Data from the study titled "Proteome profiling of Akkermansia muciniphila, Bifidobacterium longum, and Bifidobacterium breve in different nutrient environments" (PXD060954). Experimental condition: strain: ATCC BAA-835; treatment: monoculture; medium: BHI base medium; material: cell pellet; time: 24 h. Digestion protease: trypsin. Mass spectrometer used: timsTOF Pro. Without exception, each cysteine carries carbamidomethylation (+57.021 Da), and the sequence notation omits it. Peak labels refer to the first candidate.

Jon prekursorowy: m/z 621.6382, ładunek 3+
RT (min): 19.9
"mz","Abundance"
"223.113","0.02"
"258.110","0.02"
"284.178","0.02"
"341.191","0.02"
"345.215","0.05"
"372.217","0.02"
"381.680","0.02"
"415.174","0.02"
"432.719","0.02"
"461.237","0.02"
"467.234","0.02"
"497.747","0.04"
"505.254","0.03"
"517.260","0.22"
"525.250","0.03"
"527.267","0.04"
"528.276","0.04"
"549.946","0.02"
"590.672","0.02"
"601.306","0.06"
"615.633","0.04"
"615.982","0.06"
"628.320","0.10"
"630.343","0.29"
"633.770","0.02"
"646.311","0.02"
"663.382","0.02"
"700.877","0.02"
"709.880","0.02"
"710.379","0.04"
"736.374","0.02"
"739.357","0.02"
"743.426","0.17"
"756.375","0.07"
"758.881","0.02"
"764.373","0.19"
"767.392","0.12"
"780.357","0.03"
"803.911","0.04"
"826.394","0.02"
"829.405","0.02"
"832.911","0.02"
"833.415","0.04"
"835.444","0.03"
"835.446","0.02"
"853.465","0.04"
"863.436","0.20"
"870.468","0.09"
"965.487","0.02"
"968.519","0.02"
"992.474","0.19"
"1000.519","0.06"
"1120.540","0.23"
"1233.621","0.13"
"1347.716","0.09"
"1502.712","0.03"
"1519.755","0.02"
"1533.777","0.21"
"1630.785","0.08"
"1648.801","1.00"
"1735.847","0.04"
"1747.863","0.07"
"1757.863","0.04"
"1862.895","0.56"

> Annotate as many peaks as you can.
y3	341.191
y4	527.267
y5	628.320
y6	756.375
y8	968.519
y11	1347.716
y12 2+	709.880
y13	1533.777
y13 2+	767.392
y14	1648.801
y15	1747.863
y6-NH3	739.357
y12-H2O 2+	700.877
y13-NH3 2+	758.881
y14-H2O	1630.785
parent-H2O 3+	615.633
parent	1862.895

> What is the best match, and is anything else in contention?
DVDN[Deamidated]ALHEVIQTWGHK
Match probability: 98%
Other candidates: none

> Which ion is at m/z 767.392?
Assignment for m/z 767.392: y13 2+, i.e. the last 13 residues (NALHEVIQTWGHK), charge 2+.

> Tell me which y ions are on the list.
y3, y4, y5, y6, y8, y11, y12, y13, y14 and y15.